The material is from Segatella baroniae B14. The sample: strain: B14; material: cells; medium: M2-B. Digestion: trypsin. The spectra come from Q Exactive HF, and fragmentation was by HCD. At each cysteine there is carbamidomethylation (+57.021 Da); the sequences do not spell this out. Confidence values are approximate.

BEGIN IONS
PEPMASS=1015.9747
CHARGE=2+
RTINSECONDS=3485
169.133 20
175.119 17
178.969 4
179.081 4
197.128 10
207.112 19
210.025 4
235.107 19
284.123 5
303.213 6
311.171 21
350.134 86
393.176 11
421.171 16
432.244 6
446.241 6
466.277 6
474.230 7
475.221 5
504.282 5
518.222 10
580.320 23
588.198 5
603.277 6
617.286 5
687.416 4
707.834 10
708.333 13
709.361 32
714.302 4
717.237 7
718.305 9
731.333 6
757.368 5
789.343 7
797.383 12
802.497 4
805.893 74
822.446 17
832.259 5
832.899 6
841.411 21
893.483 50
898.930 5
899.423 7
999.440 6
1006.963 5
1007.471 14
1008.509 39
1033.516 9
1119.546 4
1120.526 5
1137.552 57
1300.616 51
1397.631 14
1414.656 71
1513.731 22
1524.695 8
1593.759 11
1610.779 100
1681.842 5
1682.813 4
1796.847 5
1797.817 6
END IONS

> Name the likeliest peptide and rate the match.
YADAPVNYEDAIENYKR [0.99]

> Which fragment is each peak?
y13 = 1610.779, b3 = 350.134, y13^2 = 805.893, y11 = 1414.656, y9 = 1137.552, y10 = 1300.616, y7 = 893.483, y8 = 1008.509, y5 = 709.361, y4 = 580.320, y12 = 1513.731, y14^2 = 841.411, PVN internal = 311.171, PV-CO internal = 169.133, a2 = 207.112, b2 = 235.107, y1 = 175.119, y6 = 822.446, b4 = 421.171, y11-NH3 = 1397.631, p-NH3^2 = 1007.471, y11^2 13C = 708.333, y13-NH3^2 = 797.383, y13-NH3 = 1593.759, a4 = 393.176, y11^2 = 707.834, PV internal = 197.128, b5 = 518.222, PVNYED internal = 718.305, y14-NH3^2 = 832.899, b7 = 731.333, y3 = 466.277, PVNYE internal = 603.277, y2 = 303.213, y15 = 1796.847, y9-NH3 = 1120.526, y12^2 = 757.368, p-H2O^2 = 1006.963, DAP internal = 284.123, y15^2 = 898.930, b7-NH3 = 714.302, y9-H2O = 1119.546